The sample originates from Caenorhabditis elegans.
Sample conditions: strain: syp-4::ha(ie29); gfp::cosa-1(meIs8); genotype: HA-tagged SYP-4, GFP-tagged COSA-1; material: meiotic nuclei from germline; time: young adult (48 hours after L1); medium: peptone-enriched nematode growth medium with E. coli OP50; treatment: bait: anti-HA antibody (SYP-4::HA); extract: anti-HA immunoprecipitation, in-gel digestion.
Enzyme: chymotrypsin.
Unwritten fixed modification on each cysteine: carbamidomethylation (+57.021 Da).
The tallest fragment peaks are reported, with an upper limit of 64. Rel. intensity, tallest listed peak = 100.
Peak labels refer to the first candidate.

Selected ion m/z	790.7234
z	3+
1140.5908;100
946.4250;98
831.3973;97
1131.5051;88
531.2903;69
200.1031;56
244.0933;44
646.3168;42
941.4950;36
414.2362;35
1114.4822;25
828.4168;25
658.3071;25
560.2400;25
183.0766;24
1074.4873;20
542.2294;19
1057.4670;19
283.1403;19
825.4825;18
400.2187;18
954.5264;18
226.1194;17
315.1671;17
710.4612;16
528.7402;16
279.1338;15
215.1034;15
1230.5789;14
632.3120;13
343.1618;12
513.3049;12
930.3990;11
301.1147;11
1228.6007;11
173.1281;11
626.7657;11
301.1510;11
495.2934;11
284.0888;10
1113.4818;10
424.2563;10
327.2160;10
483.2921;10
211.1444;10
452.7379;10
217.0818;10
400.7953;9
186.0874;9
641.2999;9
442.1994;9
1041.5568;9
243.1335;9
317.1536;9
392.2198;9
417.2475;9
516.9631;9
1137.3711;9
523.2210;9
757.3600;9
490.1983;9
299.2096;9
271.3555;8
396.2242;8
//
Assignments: y3 +REL 417.25, y4 +N 531.29, y5 +D 646.32, y7 +GQ 831.40, y8 +D 946.43, y9 +Q 1074.49, y10 +G 1131.51, y11 +V 1230.58, b2 +AQ 200.10, b5 +LGI 483.29, b7 +KV 710.46, b8 +D 825.48, b9 +E 954.53, b11 +AD 1140.59, y2-H2O 243.13, y3-NH3 400.22, y9-NH3 1057.47, y9-H2O++ 528.74, y10-NH3 1114.48, b2-NH3 183.08, int(GQ) 186.09, int(VD) 215.10, int(QD) 244.09, int(GIK) 299.21, int(GQD) 301.11, int(ADVG) 343.16
First choice: AQLGIKVDEADVGQDGQDNREL [near certain, 99%]
Molecular formula: C97H160N30O39 | Calculated monoisotopic mass: 2369.1459 Da | Precursor error: +1.0 ppm | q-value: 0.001 | Source protein: Regulator of chromosome condensation (ran-3, Q18211) | Residues: 399-420